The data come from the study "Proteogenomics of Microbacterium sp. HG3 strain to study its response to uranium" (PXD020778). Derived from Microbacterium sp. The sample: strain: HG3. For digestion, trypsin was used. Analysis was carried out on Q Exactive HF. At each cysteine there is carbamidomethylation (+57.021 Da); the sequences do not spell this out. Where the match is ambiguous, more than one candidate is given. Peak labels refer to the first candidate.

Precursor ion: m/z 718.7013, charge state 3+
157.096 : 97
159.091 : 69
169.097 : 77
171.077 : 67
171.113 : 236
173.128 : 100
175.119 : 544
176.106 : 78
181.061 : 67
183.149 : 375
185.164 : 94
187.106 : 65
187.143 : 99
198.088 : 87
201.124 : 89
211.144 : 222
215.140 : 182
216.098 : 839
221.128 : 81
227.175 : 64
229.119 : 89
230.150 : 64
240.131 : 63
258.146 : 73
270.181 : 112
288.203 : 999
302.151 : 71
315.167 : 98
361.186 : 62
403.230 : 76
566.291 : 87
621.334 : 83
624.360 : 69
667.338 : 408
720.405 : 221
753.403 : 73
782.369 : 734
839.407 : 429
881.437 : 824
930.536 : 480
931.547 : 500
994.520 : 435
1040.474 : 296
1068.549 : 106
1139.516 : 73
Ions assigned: 175.119 [y(1) +R]; 288.203 [y(2) +I]; 403.230 [y(3) +D]; 566.291 [y(4) +Y]; 667.338 [y(5) +T]; 782.369 [y(6) +D]; 881.437 [y(7) +V]; 994.520 [y(8) +L]; 216.098 [b(2) +SQ]; 315.167 [b(3) +V]; 198.088 [b(2)-H2O]; 171.113 [int(LG)]; 173.128 [int(SL-CO)]; 187.143 [int(TL-CO)]; 201.124 [int(SL)]; 215.140 [int(TL)]; 227.175 [int(LL)]; 229.119 [int(VE)]; 258.146 [int(SLG)]
Candidates:
* SQVESLGSGTTLLVDTYDIR, very high, 99%
Formula: C92H152N24O35
Monoisotopic mass: 2153.0852 Da
Precursor error: -1.4 ppm
Bond coverage: 10 of 19
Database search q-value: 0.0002
Residues the ladder does not order: S1-Q2, E4-L12